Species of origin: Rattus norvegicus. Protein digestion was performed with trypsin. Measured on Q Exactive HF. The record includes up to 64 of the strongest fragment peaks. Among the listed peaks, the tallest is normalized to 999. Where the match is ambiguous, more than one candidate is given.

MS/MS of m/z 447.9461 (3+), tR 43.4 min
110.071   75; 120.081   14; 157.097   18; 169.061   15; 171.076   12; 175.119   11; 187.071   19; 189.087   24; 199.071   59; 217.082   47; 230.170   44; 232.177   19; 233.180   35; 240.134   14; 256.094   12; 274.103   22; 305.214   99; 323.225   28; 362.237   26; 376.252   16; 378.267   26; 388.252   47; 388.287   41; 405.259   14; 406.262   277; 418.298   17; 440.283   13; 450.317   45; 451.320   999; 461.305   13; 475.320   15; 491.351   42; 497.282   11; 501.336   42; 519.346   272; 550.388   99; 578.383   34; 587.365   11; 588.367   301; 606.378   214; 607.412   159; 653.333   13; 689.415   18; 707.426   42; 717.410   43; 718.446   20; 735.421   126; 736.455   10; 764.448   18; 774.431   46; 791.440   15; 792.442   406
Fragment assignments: 451.320 [y1] | 550.388 [y2] | 607.412 [y3] | 736.455 [y4] | 406.262 [b1] | 519.346 [b2] | 606.378 [b3] | 735.421 [b4] | 792.442 [b5] | 718.446 [y4-H2O] | 501.336 [b2-H2O] | 588.367 [b3-H2O] | 717.410 [b4-H2O] | 774.431 [b5-H2O] | 378.267 [a1] | 491.351 [a2] | 578.383 [a3] | 707.426 [a4] | 764.448 [a5] | 157.097 [int GV] | 169.061 [int EG-H2O] | 187.071 [int EG] | 189.087 [int SE-CO] | 199.071 [int SE-H2O] | 217.082 [int SE] | 256.094 [int SEG-H2O] | 274.103 [int SEG] | 305.214 [whole tag]
Sequence: (tmtpro)-TLSEGVK(tmtpro) (0.99)
Modifications: a TMTpro tag on the N-terminus and a TMTpro tag on K7; Molecular formula: C47[13C]14H106N10[15N]4O18; Monoisotopic mass: 1340.8161 Da; Precursor mass error: +0.3 ppm; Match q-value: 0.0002; Residues the ladder does not order: none